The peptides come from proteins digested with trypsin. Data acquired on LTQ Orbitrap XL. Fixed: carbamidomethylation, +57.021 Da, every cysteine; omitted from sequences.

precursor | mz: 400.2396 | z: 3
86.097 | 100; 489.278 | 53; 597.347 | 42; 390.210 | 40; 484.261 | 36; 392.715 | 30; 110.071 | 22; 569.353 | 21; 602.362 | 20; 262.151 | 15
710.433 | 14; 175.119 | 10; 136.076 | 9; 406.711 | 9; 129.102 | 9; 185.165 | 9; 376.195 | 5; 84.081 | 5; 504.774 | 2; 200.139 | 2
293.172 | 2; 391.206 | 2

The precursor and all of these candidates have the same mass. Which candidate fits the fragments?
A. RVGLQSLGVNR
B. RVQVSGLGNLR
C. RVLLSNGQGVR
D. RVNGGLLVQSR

Choose D, RVNGGLLVQSR. Matched ions (b and y): 1 for A, 1 for B, 1 for C and 8 for D.

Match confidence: 0.99
Fragment assignments:
86.10  imm L/I
175.12  y1
262.15  y2
293.17  y5-NH3^2+
390.21  y3
484.26  b5
489.28  y4
569.35  a6
597.35  b6
602.36  y5
710.43  b7